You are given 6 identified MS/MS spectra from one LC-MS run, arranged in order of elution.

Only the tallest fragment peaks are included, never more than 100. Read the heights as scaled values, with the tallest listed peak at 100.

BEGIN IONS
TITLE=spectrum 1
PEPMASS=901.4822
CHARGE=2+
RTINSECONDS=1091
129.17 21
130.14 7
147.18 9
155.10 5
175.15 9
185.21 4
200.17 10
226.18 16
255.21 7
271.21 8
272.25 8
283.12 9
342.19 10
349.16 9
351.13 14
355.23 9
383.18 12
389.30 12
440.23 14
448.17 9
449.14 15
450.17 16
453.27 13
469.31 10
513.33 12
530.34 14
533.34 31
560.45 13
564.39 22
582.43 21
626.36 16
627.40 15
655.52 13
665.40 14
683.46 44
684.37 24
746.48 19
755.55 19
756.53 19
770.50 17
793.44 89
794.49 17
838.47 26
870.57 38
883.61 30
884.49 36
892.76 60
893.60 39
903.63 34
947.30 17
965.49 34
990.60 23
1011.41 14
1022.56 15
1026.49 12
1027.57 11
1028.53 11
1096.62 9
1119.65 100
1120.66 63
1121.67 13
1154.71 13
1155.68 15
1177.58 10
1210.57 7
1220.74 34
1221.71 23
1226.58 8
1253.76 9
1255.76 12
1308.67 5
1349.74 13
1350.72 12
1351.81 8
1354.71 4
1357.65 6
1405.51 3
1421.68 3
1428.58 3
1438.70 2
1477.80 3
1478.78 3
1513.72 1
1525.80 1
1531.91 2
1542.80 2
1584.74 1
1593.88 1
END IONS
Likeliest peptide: LGGPKETPPNGNLSPAPR (90%)
Modified residues: none; Bonds covered: 8 of 17; Observed mass: 1800.950 Da; Order not fixed by the main ion series: L1-P4, P9-S14, P15-A16
Peak annotations: 175.15 [y1], 200.17 [a3], 255.21 [y2-NH3], 272.25 [y2], 440.23 [y4], 453.27 [b5], 560.45 [y11++], 564.39 [b6-H2O], 582.43 [b6], 655.52 [a7], 665.40 [b7-H2O], 683.46 [b7], 684.37 [b7 13C], 892.76 [precursor-H2O++], 1022.56 [y10], 1119.65 [y11], 1120.66 [y11 13C], 1220.74 [y12], 1221.71 [y12 13C], 1349.74 [y13], 1350.72 [y13 13C], 1477.80 [y14], 1478.78 [y14 13C], 1513.72 [b16-NH3]

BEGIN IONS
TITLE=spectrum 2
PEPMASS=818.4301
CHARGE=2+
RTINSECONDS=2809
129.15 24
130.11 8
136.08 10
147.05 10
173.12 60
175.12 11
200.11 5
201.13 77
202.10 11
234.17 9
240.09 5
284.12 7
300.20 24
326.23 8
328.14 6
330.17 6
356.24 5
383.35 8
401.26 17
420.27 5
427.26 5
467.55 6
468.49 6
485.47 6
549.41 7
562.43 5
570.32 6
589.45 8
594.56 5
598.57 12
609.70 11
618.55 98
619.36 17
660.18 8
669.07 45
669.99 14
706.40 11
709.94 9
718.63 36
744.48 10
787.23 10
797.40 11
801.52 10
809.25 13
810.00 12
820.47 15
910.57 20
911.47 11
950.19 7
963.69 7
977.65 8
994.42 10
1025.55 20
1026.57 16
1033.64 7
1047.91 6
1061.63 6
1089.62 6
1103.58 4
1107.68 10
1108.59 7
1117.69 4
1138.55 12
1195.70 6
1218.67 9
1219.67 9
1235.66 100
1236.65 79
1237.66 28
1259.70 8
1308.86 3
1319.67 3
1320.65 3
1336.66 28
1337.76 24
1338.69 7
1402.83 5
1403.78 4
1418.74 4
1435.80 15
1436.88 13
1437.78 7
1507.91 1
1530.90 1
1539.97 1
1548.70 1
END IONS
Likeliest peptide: TVVTPLDMNRFQSK (99%)
Modified residues: none; Bonds covered: 8 of 13; Observed mass: 1634.846 Da; Order not fixed by the main ion series: T1-V2, M8-Q12
Peak annotations: 129.15 [y1-H2O], 147.05 [y1], 173.12 [a2], 201.13 [b2], 234.17 [y2], 300.20 [b3], 383.35 [b4-H2O], 401.26 [b4], 618.55 [y10++], 669.07 [y11++], 718.63 [y12++], 809.25 [precursor-H2O++], 910.57 [y7], 911.47 [y7 13C], 1025.55 [y8], 1026.57 [y8 13C], 1138.55 [y9], 1218.67 [y10-NH3], 1235.66 [y10], 1236.65 [y10 13C], 1319.67 [y11-NH3], 1320.65 [y11-NH3 13C], 1336.66 [y11], 1337.76 [y11 13C], 1402.83 [b12], 1403.78 [b12 13C], 1418.74 [y12-NH3], 1435.80 [y12], 1436.88 [y12 13C]

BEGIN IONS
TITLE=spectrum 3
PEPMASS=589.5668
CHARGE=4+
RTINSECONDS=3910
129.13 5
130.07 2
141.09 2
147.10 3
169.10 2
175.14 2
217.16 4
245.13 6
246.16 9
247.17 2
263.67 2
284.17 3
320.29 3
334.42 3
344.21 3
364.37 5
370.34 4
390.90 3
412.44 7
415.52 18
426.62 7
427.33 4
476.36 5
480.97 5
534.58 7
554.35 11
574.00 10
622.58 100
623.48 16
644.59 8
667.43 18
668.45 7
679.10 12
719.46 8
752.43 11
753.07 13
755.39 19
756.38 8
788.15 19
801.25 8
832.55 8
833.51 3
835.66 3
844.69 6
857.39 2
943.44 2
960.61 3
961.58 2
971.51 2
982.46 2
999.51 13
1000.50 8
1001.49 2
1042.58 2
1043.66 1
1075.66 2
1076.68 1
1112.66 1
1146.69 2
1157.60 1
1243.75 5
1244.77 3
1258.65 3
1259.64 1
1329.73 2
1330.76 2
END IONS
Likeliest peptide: FNGHDALPFIPADKLKDLTSR (99%)
Modified residues: none; Bonds covered: 11 of 20; Observed mass: 2354.238 Da; Order not fixed by the main ion series: F1-L7, K16-D17, L18-S20
Peak annotations: 175.14 [y1], 415.52 [y11+++], 476.36 [y4], 480.97 [y8++], 534.58 [y14+++], 554.35 [b5-NH3], 574.00 [y10++], 622.58 [y11++], 679.10 [y12++], 719.46 [y6], 752.43 [y13++], 755.39 [b7], 756.38 [b7 13C], 801.25 [y14++], 832.55 [y7], 833.51 [y7 13C], 960.61 [y8], 961.58 [y8 13C], 999.51 [b9], 1000.50 [b9 13C], 1075.66 [y9], 1076.68 [y9 13C], 1112.66 [b10], 1146.69 [y10], 1243.75 [y11], 1244.77 [y11 13C]

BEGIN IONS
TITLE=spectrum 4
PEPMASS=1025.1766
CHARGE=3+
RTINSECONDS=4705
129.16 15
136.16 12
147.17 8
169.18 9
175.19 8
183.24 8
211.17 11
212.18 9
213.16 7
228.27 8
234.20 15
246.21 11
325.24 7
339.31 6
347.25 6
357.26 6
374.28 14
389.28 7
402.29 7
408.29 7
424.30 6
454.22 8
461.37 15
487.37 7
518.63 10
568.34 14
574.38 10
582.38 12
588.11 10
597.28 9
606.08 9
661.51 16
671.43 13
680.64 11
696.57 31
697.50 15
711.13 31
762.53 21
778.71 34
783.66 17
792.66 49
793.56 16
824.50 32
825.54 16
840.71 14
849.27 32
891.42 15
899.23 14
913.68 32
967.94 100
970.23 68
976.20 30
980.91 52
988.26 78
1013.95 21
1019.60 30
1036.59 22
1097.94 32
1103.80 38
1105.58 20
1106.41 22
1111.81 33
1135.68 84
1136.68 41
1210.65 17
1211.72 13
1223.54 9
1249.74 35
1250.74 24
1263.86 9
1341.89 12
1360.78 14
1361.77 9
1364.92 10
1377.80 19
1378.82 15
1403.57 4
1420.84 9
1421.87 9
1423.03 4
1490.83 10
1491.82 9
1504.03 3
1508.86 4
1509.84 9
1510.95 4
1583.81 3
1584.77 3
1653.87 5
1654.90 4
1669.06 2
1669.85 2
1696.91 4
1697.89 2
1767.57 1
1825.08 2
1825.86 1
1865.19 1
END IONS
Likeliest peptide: [-17.0265]-QGREQNKPDSSPLYIQNPFETSLNISK (99%)
Modified residues: cyclisation to pyroglutamate on the N-terminus; Bonds covered: 23 of 26; Observed mass: 3072.508 Da; Order not fixed by the main ion series: P8-D9, P12-L13, P18-F19
Peak annotations: 129.16 [y1-H2O], 136.16 [imm(Y)], 147.17 [y1], 169.18 [b2], 234.20 [y2], 325.24 [b3], 347.25 [y3], 454.22 [b4], 461.37 [y4], 568.34 [y10++], 574.38 [y5], 582.38 [b5], 606.08 [b11++], 661.51 [y6], 696.57 [b6], 697.50 [b6 13C], 711.13 [b13++], 762.53 [y7], 783.66 [b14-H2O++], 792.66 [b14++], 824.50 [b7], 825.54 [b7 13C], 849.27 [b15++], 891.42 [y8], 970.23 [b17++], 976.20 [y17++], 988.26 [y26+++], 1036.59 [b9], 1105.58 [b10-H2O], 1135.68 [y10], 1136.68 [y10 13C], 1210.65 [b11], 1211.72 [b11 13C], 1249.74 [y11], 1360.78 [y12-NH3], 1361.77 [y12-NH3 13C], 1377.80 [y12], 1378.82 [y12 13C], 1420.84 [b13 or b25++], 1490.83 [y13], 1491.82 [y13 13C], 1583.81 [b14], 1584.77 [b14 13C], 1653.87 [y14], 1654.90 [y14 13C], 1696.91 [b15], 1697.89 [b15 13C], 1825.08 [b16]

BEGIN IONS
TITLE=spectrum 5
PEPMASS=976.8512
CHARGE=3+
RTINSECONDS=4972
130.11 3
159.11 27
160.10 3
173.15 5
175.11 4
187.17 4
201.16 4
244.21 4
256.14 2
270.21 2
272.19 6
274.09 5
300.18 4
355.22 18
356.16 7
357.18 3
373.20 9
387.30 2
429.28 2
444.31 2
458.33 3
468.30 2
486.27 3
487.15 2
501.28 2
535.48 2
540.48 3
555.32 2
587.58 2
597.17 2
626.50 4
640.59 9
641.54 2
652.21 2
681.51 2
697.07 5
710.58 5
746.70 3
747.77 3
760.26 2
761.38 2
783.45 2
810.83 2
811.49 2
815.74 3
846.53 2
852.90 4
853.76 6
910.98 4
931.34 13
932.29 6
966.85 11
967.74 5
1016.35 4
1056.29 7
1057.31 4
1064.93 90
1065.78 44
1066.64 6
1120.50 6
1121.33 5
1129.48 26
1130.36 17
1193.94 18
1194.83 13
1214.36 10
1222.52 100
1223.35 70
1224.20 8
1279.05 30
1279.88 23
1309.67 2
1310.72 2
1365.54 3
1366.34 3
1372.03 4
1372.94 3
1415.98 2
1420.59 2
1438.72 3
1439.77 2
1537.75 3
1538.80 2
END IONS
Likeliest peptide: VSWLGEEPVAGVWSEKGQVEVFALRR (99%)
Modified residues: none; Bonds covered: 12 of 25; Observed mass: 2927.532 Da; Order not fixed by the main ion series: V1-S2, G11-E20, V21-A23, L24-R25
Peak annotations: 159.11 [imm(W)], 175.11 [y1], 187.17 [b2], 355.22 [b3-H2O], 373.20 [b3], 444.31 [y3], 486.27 [b4], 761.38 [y6], 931.34 [y16++], 966.85 [y17++], 1016.35 [y18++], 1064.93 [y19++], 1129.48 [y20++], 1193.94 [y21++], 1222.52 [y22++], 1279.05 [y23++]

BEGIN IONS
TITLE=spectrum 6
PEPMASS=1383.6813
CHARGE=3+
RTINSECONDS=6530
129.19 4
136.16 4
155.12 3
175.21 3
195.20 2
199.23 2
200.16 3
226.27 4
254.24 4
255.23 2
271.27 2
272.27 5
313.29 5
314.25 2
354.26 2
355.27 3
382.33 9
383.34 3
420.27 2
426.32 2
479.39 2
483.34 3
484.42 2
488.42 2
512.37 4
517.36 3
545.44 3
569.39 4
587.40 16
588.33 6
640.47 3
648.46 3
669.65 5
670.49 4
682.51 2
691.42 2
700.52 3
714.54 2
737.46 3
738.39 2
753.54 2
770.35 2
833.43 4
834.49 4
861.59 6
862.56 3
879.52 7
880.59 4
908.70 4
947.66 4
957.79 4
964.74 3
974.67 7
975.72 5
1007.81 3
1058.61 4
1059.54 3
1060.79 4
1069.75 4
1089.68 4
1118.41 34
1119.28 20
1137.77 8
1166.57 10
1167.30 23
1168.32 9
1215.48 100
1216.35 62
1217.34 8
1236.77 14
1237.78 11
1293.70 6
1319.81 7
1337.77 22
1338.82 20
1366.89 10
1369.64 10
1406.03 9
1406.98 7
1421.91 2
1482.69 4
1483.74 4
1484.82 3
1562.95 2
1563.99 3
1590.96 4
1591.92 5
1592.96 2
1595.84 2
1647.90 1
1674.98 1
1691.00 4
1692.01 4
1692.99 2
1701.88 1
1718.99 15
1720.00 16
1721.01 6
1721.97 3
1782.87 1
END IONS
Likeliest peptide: RLLEGYEIYVTPGVQPPPPQMGEIISCCGGTYLPSMPR (99%)
Modified residues: none; Bonds covered: 14 of 37; Observed mass: 4148.022 Da; Order not fixed by the main ion series: R1-E4, G5-E7, P12-V14, P17-Q20, M21-Y32, P34-M36
Peak annotations: 129.19 [a1], 136.16 [imm(Y)], 175.21 [y1], 254.24 [y2-H2O], 272.27 [y2], 512.37 [b4], 587.40 [y5], 588.33 [y5 13C], 682.51 [y6-H2O], 700.52 [y6], 714.54 [b6-H2O], 861.59 [b7], 862.56 [b7 13C], 908.70 [b16++], 974.67 [b8], 975.72 [b8 13C], 1118.41 [b20++], 1137.77 [b9], 1236.77 [b10], 1237.78 [b10 13C], 1319.81 [b11-H2O], 1337.77 [b11], 1338.82 [b11 13C], 1562.95 [a14], 1590.96 [b14], 1591.92 [b14 13C], 1691.00 [a15], 1718.99 [b15], 1720.00 [b15 13C]

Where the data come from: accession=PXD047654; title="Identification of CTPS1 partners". Sample source (organism): Homo sapiens. The study asks which proteins associate with the CTP synthetase CTPS1. GFP-tagged CTPS1 or GFP alone was stably expressed in CTPS1-knockout HEK293T cells and pulled down with anti-GFP beads for interactor identification by LC-MS/MS, with four independent samples per bait. Conditions of this sample: strain: HEK293T; material: cells; extract: GFP-Trap immunoprecipitate, on-bead tryptic digest. Peptides were generated by digestion with trypsin. MS instrument: Orbitrap Fusion | fragmentation: HCD. Low-resolution MS/MS; allow 0.5 m/z on fragment masses.